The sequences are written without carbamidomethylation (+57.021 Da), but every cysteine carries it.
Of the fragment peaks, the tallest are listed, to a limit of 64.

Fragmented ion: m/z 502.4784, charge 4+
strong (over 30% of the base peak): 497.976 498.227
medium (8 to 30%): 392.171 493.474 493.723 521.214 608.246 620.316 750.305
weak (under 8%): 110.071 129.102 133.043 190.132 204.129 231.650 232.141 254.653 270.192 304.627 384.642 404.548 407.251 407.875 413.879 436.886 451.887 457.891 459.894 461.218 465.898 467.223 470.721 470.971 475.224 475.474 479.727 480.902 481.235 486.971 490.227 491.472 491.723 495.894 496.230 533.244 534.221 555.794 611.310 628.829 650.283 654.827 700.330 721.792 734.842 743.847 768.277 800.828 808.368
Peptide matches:
1. RIHTGERPYECSECGR | 0.99
Mods: only the fixed ones; Molecular formula: C80H127N29O28S2; Theoretical neutral mass: 2005.8847 Da; Error: -0.1 ppm; Matched intensity: 78%; Measured neutral mass: 2005.884 Da
Peak assignments: 232.141 (y2); 392.171 (y3); 521.214 (y4); 608.246 (y5); 304.627 (y5++); 768.277 (y6); 384.642 (y6++); 721.792 (y11++); 750.305 (y12++); 800.828 (y13++); 534.221 (y13+++); 270.192 (b2); 407.251 (b3); 204.129 (b3++); 254.653 (b4++); 555.794 (b9++); 620.316 (b10++); 413.879 (b10+++); 700.330 (b11++); 467.223 (b11+++); 743.847 (b12++); 496.230 (b12+++); 808.368 (b13++); 611.310 (b10-H2O++); 734.842 (b12-H2O++); 497.976 (parent-H2O++++); 498.227 (parent-NH3++++); 110.071 (H immonium); 133.043 (C(cam) immonium)

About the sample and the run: Experimental condition: run type: standard. These are HCD spectra. Sample: chemically synthesised peptides.